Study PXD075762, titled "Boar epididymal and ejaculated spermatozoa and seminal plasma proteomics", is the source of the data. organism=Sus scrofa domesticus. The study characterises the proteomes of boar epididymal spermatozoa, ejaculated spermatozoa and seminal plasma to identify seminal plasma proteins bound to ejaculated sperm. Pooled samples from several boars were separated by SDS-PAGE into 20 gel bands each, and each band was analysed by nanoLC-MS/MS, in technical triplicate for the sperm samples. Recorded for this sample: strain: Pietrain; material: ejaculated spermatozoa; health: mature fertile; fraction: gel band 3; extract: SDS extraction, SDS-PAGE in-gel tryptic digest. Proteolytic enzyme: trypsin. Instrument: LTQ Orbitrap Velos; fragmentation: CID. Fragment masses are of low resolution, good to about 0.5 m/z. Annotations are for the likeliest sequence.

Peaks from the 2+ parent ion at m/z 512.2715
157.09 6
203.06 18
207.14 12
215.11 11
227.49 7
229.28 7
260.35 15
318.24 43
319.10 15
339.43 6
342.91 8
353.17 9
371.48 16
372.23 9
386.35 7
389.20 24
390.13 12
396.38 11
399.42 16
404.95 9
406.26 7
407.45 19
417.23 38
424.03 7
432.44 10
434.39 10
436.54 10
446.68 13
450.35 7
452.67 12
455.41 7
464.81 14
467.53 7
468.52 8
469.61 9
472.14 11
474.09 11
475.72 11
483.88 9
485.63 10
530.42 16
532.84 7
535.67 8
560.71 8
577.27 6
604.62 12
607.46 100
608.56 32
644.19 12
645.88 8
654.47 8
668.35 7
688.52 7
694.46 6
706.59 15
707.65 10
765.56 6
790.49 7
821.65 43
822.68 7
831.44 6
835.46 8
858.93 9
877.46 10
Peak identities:
260.35  y2 +IK
407.45  y3 +F
607.46  y5 +IS
706.59  y6 +V
821.65  y7 +D
203.06  b2 +SD
318.24  b3 +D
417.23  b4 +V
530.42  b5 +I
877.46  b8 +SFI
688.52  y6-H2O
608.56  y5 M+1
822.68  y7 M+1
Best hit: SDDVISFIK 99%
PTMs: none
Formula: C46H74N10O16
Precursor error: +0.0 ppm
Bond coverage: 7 of 8
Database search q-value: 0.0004
Precursor neutral mass: 1022.528 Da
Residues the ladder does not order: S1-D2